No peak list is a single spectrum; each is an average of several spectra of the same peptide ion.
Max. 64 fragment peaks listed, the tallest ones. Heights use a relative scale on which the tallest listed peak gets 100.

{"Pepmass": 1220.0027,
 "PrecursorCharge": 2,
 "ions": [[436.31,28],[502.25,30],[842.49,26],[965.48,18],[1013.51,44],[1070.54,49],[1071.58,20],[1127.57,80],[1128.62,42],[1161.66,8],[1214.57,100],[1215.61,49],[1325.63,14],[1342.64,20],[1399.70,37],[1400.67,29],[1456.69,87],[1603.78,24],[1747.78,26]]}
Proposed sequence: SGGGGGFGDSGFGGQSGGGGGFGDSGFGR (90%)
Elemental formula: C101H139N33O39
Bonds covered: 11 of 28
Order not shown by the fragments: S1-D9, S10-G11, F22-S25, G26-R29
Matched peaks:
1214.57	y14
1456.69	y17
1127.57	y13
1215.61	y14 13C
1070.54	y12
1013.51	y11
1128.62	y13 13C
1399.70	y16
502.25	b7-H2O
1400.67	y16 13C
436.31	y4
1747.78	y20
842.49	y8
1603.78	y18
1071.58	y12 13C
1342.64	y15
965.48	b12-H2O
1325.63	y15-NH3

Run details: The sample was sourced from Zea mays. Tandem mass spectra were obtained by HCD. Fragment masses are of low resolution, good to about 0.5 m/z.